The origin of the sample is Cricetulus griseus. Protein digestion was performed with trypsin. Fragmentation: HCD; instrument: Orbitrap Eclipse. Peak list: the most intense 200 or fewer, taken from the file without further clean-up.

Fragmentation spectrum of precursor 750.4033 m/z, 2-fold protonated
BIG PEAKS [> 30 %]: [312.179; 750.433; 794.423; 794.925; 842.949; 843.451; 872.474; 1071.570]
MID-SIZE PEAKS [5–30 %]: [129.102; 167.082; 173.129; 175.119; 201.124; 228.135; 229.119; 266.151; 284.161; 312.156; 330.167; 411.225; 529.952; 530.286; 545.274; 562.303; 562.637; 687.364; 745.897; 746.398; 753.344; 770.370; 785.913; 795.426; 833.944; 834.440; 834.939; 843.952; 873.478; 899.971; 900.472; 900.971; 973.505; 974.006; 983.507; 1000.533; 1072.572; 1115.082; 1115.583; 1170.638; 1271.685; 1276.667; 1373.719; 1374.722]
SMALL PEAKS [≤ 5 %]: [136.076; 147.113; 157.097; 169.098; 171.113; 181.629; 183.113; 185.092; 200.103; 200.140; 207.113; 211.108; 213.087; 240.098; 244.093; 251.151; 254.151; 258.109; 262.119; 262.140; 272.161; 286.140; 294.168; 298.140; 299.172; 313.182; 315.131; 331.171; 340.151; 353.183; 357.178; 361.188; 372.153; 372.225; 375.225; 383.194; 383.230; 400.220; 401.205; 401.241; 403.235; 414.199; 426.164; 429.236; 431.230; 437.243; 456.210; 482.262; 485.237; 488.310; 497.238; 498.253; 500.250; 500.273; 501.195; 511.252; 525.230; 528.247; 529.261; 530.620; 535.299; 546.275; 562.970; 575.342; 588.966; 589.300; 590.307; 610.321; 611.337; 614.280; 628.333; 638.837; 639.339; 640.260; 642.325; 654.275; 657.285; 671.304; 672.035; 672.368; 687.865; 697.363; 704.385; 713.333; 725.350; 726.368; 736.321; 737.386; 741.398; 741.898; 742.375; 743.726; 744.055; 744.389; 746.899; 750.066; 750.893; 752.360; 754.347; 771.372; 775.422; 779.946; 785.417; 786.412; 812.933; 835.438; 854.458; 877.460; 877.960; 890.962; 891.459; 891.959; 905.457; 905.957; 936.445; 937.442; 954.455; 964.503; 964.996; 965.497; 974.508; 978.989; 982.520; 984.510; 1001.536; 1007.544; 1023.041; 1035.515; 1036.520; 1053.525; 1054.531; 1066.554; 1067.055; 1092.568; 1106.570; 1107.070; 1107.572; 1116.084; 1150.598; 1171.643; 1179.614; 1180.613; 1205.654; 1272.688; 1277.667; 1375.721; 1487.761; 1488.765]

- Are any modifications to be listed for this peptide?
  No, there is none to report.

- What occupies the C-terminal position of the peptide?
  Lysine, i.e. K.

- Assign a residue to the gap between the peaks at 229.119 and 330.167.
  Spacing 101.048 -> threonine (T), residue mass 101.048.

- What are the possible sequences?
  VETVAQPAESLLDK
Match confidence: 99%

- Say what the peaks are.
  129.102 (y1-H2O); 147.113 (y1); 201.124 (a2); 211.108 (b2-H2O); 229.119 (b2); 254.151 (TVA-H2O internal); 262.140 (y2); 272.161 (TVA internal); 298.140 (PAE internal); 299.172 (VAQ internal); 312.156 (b3-H2O); 330.167 (b3); 331.171 (b3 iso1); 375.225 (y3); 400.220 (TVAQ internal); 401.205 (ETVA internal); 401.241 (a4); 411.225 (b4-H2O); 429.236 (b4); 482.262 (b5-H2O); 488.310 (y4); 498.253 (PAESL internal); 500.273 (b5); 575.342 (y5); 610.321 (b6-H2O); 611.337 (PAESLL internal); 628.333 (b6); 687.364 (y6-NH3); 704.385 (y6); 741.398 (p-H2O++); 741.898 (p-H2O++ iso1); 775.422 (y7); 854.458 (y8-H2O); 872.474 (y8); 873.478 (y8 iso1); 982.520 (y9-H2O); 983.507 (y9-NH3); 984.510 (y9-NH3 iso1); 1000.533 (y9); 1001.536 (y9 iso1); 1071.570 (y10); 1072.572 (y10 iso1); 1170.638 (y11); 1171.643 (y11 iso1); 1271.685 (y12); 1272.688 (y12 iso1)
Likely also present: LNEQEGVPSVFNPPPSRPLQVNTADHR/4 at m/z 750.39, with 175.119 (y1); 228.135 (b2); 312.179 (y2); 357.178 (b3); 485.237 (b4); 614.280 (b5); 671.304 (b6); 713.333 (y6); 770.370 (b7); 954.455 (b9); 1053.525 (b10); 1150.598 (y10)